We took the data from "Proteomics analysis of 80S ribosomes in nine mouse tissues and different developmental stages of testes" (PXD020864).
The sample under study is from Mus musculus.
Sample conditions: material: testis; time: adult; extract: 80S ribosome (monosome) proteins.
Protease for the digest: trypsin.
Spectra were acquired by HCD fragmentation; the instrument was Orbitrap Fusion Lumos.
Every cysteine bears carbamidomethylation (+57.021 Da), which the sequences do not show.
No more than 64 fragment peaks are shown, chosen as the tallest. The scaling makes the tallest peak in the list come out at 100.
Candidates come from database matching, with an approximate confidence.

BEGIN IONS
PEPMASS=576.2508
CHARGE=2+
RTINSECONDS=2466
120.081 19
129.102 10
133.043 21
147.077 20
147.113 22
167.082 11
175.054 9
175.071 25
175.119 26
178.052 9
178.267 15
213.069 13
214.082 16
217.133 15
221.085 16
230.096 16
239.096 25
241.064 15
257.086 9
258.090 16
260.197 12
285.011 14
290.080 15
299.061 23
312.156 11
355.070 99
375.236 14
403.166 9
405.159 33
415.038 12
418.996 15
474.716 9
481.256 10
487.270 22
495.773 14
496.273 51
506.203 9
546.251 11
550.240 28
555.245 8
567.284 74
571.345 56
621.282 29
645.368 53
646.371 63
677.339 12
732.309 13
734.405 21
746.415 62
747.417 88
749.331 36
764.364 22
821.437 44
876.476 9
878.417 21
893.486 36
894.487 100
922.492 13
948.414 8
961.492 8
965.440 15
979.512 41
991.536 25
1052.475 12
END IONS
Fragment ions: 175.12 y1, 550.24 y5, 621.28 y6, 749.33 y7, 175.05 b1, 290.08 b2, 403.17 b3, 732.31 y7-NH3, 133.04 Imm-C(cam)
Leading candidate: (carb)-MDIQAGSACR
Assignment confidence: 0.40
Precursor neutral mass: 1150.487 Da